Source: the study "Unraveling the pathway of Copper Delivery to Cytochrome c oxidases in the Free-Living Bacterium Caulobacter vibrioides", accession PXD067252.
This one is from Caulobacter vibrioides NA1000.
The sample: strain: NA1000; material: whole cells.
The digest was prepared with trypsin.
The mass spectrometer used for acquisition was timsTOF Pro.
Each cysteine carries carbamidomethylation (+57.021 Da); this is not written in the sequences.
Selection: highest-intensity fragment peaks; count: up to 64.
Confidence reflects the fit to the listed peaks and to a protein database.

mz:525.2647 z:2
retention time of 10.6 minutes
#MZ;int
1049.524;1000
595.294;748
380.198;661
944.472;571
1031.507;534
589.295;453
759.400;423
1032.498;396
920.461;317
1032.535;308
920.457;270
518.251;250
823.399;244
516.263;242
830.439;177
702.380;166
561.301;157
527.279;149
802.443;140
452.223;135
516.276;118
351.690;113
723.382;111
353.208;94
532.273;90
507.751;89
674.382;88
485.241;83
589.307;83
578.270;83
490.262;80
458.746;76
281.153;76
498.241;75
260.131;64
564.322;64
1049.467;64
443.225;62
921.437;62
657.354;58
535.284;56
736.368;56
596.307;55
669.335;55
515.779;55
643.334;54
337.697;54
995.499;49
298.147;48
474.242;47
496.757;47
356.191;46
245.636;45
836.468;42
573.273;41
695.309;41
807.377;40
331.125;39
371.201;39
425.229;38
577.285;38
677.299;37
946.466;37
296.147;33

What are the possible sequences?
RSHHALGANS (99%)

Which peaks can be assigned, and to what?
{"precursor": 1049.524, "b7^2": 380.198, "b9": 944.472, "b5": 589.295, "b7": 759.400, "b4": 518.251, "precursor-H2O^2": 516.263, "b8": 830.439, "b6": 702.380, "a5": 561.301, "a8": 802.443, "b6^2": 351.690, "a3": 353.208, "y6": 532.273, "a6": 674.382, "a4": 490.262, "y5-H2O": 443.225, "y7": 669.335, "int. LGAN": 356.191, "y4-NH3": 331.125, "b7-H2O^2": 371.201}

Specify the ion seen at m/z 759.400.
mz=759.400; ion=b7; description=the first 7 residues (RSHHALG), charge 1+

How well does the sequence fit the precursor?
The expected m/z is 525.2654, making the error -1.3 ppm.